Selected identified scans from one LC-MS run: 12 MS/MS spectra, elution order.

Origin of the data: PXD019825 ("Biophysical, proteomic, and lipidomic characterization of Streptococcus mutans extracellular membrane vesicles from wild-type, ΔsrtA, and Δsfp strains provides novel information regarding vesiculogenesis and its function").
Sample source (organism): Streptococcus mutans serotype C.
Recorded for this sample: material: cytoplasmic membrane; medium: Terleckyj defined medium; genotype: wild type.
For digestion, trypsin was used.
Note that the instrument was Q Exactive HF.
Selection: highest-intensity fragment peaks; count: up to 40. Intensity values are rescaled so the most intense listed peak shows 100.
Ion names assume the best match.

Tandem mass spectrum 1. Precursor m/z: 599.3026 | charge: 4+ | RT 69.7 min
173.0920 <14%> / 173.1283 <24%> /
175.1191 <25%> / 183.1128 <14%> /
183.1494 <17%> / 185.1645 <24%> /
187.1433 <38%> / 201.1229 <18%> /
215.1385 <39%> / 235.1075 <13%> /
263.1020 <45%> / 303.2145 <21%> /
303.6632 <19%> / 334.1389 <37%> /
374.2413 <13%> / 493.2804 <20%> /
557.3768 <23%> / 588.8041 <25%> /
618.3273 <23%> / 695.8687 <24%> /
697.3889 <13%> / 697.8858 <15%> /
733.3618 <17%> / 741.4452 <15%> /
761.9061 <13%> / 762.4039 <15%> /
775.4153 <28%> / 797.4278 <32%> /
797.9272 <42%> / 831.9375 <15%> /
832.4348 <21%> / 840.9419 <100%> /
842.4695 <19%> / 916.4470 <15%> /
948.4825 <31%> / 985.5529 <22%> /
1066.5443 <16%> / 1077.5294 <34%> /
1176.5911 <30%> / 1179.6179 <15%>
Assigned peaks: 175.1191 -> y(1) +R, 303.2145 -> y(2) +K, 618.3273 -> y(4) +WE, 733.3618 -> y(5) +D, 948.4825 -> y(7) +SK, 1077.5294 -> y(8) +E, 1176.5911 -> y(9) +V, 588.8041 -> y(9)++, 695.8687 -> y(11)++ +TI, 1066.5443 -> y(19)++, 263.1020 -> b(2) +FD, 334.1389 -> b(3) +A, 916.4470 -> y(16)-NH3++, 235.1075 -> a(2)
Top hit: FDAVLTDNGATIVESKDWEKR, confident

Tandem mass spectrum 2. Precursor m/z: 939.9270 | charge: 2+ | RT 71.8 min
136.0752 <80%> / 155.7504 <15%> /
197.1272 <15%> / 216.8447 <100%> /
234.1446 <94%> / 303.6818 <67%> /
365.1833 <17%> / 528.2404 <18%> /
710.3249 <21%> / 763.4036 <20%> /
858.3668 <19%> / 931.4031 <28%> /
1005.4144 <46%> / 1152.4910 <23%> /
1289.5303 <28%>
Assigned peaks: 234.1446 -> y(2) +SK, 365.1833 -> y(3) +M, 528.2404 -> y(4) +Y, 858.3668 -> y(7) +DQS, 1005.4144 -> y(8) +F, 1152.4910 -> y(9) +F, 1289.5303 -> y(10) +H, 710.3249 -> b(6)-NH3, 931.4031 -> parent-NH3++, 136.0752 -> Imm-Y
Top hit: QLGYQHFFDQSYMSK, fairly confident

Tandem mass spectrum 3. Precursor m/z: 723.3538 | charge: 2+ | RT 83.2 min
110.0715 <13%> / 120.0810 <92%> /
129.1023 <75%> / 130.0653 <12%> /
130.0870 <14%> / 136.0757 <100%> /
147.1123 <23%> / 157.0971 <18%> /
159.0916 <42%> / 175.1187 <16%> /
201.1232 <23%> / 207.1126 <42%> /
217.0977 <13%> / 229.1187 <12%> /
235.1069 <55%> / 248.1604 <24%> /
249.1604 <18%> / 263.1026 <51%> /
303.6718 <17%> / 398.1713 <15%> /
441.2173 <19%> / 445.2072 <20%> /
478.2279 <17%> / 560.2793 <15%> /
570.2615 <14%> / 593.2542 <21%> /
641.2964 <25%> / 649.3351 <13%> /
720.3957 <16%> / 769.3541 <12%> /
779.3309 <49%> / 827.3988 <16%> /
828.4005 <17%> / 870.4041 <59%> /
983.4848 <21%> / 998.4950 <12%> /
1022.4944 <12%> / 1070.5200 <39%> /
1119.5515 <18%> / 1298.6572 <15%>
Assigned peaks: 147.1123 -> y(1) +K, 441.2173 -> y(3) +YM, 570.2615 -> y(4) +E, 641.2964 -> y(5) +A, 769.3541 -> y(6) +Q, 870.4041 -> y(7) +T, 983.4848 -> y(8) +I, 1070.5200 -> y(9) +S, 263.1026 -> b(2) +FD, 129.1023 -> y(1)-H2O, 130.0870 -> y(1)-NH3, 445.2072 -> b(4)-H2O, 235.1069 -> a(2), 201.1232 -> internal LS, 229.1187 -> internal DL, 120.0810 -> Imm-F, 136.0757 -> Imm-Y
Top hit: FDLSITQAEYMK, confident

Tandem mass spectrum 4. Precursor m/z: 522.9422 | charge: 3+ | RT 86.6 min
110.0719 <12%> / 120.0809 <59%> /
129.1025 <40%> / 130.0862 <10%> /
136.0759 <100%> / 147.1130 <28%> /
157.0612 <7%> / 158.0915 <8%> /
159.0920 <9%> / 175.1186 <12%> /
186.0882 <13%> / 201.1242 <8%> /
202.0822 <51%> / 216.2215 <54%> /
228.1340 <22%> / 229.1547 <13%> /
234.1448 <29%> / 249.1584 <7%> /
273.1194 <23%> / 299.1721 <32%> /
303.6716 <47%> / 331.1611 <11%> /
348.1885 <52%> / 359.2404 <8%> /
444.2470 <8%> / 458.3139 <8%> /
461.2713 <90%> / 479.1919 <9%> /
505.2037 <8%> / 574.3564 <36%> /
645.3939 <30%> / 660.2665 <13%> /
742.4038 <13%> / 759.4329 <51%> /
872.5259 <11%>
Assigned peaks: 147.1130 -> y(1) +K, 234.1448 -> y(2) +S, 348.1885 -> y(3) +N, 461.2713 -> y(4) +I, 574.3564 -> y(5) +I, 645.3939 -> y(6) +A, 759.4329 -> y(7) +N, 872.5259 -> y(8) +I, 202.0822 -> b(2) +SN, 273.1194 -> b(3) +A, 129.1025 -> y(1)-H2O, 130.0862 -> y(1)-NH3, 331.1611 -> y(3)-NH3, 444.2470 -> y(4)-NH3, 742.4038 -> y(7)-NH3, 158.0915 -> internal NA-CO, 186.0882 -> internal NA, 228.1340 -> internal IN, 299.1721 -> internal INA, 136.0759 -> Imm-Y
Top hit: SNAATSYINAIINSK, confident

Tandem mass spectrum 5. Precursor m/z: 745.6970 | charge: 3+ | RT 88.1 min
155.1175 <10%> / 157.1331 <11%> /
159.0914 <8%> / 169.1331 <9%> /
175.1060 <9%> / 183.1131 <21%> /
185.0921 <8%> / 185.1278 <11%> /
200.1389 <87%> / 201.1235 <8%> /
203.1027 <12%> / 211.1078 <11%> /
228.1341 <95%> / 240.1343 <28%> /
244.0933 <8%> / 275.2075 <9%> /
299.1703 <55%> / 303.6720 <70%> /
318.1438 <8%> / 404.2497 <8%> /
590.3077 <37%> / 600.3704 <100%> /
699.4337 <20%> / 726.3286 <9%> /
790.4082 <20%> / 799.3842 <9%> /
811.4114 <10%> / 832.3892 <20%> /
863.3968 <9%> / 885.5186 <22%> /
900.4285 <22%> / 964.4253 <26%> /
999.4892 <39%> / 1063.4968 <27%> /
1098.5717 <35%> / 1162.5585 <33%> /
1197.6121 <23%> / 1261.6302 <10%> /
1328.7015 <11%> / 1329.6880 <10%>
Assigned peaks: 726.3286 -> y(6), 964.4253 -> y(8) +TH, 1063.4968 -> y(9) +V, 1162.5585 -> y(10) +V, 1261.6302 -> y(11) +V, 228.1341 -> b(2) +NL, 299.1703 -> b(3) +A, 799.3842 -> y(7)-CH4SO, 900.4285 -> y(8)-CH4SO, 1098.5717 -> y(10)-CH4SO, 211.1078 -> b(2)-NH3, 200.1389 -> a(2)
Top hit: NLALEGMNMVVVTHEM(ox)GFAR, fairly confident

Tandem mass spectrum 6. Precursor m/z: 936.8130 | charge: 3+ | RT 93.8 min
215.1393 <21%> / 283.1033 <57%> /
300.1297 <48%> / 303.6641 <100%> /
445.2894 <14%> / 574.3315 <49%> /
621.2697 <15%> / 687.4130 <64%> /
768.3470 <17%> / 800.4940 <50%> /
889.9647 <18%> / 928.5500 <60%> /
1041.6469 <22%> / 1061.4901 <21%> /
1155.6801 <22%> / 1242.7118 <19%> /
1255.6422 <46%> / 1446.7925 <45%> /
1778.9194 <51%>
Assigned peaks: 445.2894 -> y(4), 574.3315 -> y(5) +E, 687.4130 -> y(6) +L, 800.4940 -> y(7) +I, 928.5500 -> y(8) +Q, 1041.6469 -> y(9) +L, 1155.6801 -> y(10) +N, 1242.7118 -> y(11) +S, 1446.7925 -> y(13) +GF, 1778.9194 -> y(17), 889.9647 -> y(17)++, 300.1297 -> b(3) +QGN, 283.1033 -> b(3)-NH3
Top hit: QGNPSTAFNLGSSTGFSNLQILEAARK, fairly confident

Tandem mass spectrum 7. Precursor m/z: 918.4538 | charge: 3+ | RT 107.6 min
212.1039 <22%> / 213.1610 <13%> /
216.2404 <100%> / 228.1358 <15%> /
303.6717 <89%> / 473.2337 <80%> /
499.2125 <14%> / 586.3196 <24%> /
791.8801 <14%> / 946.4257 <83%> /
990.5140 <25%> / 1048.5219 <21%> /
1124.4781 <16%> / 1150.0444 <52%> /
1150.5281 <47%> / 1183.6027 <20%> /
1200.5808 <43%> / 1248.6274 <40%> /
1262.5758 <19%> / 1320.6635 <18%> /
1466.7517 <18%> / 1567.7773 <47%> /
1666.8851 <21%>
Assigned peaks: 473.2337 -> y(4), 586.3196 -> y(5) +L, 990.5140 -> y(8) +FEK, 1466.7517 -> y(12), 1567.7773 -> y(13) +T, 1666.8851 -> y(14) +V, 499.2125 -> internal PNTGE
Top hit: ATTDPNTGEVTVTFTDIFEKLPNDK, fairly confident

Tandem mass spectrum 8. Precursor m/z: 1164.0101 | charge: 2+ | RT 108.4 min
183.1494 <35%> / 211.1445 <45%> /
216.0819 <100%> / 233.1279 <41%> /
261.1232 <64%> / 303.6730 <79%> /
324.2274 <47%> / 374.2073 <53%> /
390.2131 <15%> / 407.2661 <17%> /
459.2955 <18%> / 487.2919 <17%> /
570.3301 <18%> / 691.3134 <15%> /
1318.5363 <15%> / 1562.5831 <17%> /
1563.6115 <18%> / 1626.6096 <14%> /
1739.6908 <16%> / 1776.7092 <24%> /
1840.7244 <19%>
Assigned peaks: 390.2131 -> y(3) +GWK, 691.3134 -> y(5) +WD, 1626.6096 -> y(13), 1739.6908 -> y(14) +I, 1840.7244 -> y(15) +T, 261.1232 -> b(2) +YP, 374.2073 -> b(3) +I, 487.2919 -> b(4) +I, 1318.5363 -> y(11)-CH4SO, 570.3301 -> b(5)-H2O, 233.1279 -> a(2), 459.2955 -> a(4), 324.2274 -> internal PII
Top hit: YPIITIEDAM(ox)DENDWDGWK, fairly confident

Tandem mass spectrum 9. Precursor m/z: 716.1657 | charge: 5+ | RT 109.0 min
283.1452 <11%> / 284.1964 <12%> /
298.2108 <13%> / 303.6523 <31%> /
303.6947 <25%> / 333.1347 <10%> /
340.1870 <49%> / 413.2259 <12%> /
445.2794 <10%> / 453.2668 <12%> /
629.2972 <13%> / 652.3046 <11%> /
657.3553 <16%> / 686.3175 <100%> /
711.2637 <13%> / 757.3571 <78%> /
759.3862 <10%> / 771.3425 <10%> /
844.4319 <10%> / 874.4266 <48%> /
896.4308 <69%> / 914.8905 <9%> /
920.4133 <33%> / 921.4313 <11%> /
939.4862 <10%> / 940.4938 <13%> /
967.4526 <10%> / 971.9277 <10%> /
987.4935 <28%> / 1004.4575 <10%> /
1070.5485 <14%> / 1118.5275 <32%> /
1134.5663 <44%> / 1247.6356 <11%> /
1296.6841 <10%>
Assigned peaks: 413.2259 -> y(3) +HTR, 629.2972 -> y(5) +TD, 686.3175 -> y(6) +G, 757.3571 -> y(7) +A, 920.4133 -> y(8) +Y, 1118.5275 -> y(10) +PT, 771.3425 -> y(14)++, 914.8905 -> y(17)++ +TAD, 340.1870 -> b(3) +LPE, 453.2668 -> b(4) +I, 1296.6841 -> b(12), 1004.4575 -> y(9)-NH3, 298.2108 -> internal IIA
Top hit: LPEIIAAMKVDDLLLITADHGNDPTYAGTDHTR, fairly confident

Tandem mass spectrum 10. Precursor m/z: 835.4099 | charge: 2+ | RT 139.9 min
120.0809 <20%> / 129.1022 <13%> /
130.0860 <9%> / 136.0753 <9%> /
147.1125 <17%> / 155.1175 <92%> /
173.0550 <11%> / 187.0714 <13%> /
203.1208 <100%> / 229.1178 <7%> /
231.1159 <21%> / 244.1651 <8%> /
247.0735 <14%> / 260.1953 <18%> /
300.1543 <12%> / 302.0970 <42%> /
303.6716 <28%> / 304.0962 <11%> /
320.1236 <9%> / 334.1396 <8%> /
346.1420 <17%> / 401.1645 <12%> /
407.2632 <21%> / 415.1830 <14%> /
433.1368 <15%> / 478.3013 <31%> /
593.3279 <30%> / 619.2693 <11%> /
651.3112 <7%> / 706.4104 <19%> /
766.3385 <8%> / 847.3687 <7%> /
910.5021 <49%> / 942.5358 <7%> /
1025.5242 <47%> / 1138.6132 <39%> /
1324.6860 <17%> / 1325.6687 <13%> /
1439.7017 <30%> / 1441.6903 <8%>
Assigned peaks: 147.1125 -> y(1) +K, 260.1953 -> y(2) +L, 407.2632 -> y(3) +F, 478.3013 -> y(4) +A, 593.3279 -> y(5) +D, 706.4104 -> y(6) +I, 910.5021 -> y(8) +GF, 1025.5242 -> y(9) +D, 1138.6132 -> y(10) +L, 1324.6860 -> y(12) +GE, 1439.7017 -> y(13) +D, 231.1159 -> b(2) +VM, 346.1420 -> b(3) +D, 129.1022 -> y(1)-H2O, 130.0860 -> y(1)-NH3, 203.1208 -> a(2), 173.0550 -> internal DG, 187.0714 -> internal GE, 229.1178 -> internal LD, 247.0735 -> internal MD, 300.1543 -> internal GEL, 302.0970 -> internal DGE, 304.0962 -> internal MDG, 320.1236 -> internal DGF, 334.1396 -> internal DAF, 415.1830 -> internal DGEL, 433.1368 -> internal MDGE, 120.0809 -> Imm-F
Top hit: VMDGELDGFIDAFLK, confident

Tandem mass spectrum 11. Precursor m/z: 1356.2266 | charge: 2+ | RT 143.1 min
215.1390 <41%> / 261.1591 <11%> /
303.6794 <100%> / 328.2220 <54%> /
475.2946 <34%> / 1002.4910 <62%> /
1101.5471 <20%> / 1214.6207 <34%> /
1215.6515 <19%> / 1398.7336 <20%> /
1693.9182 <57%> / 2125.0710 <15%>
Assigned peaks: 1002.4910 -> y(9), 1101.5471 -> y(10) +V, 1398.7336 -> y(13) +ALL, 1693.9182 -> y(16) +PVV, 215.1390 -> b(2) +TL, 328.2220 -> b(3) +L, 475.2946 -> b(4) +F, 1214.6207 -> b(11), 261.1591 -> internal LF
Top hit: TLLFIADDEPVVALLVGNDQVNEVK, fairly confident

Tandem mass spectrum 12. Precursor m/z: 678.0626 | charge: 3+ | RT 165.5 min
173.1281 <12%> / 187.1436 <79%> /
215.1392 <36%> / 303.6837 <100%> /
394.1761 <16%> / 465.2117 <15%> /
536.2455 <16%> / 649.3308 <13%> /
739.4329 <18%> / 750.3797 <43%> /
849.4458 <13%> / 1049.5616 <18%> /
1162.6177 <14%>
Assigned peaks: 394.1761 -> y(3) +C(cam)SK, 465.2117 -> y(4) +A, 536.2455 -> y(5) +A, 649.3308 -> y(6) +L, 750.3797 -> y(7) +T, 849.4458 -> y(8) +V, 1049.5616 -> y(10) +SI, 215.1392 -> b(2) +TI, 739.4329 -> b(8)-H2O, 187.1436 -> a(2)
Top hit: TIATGLVTLLSIVTLAAC(cam)SK, fairly confident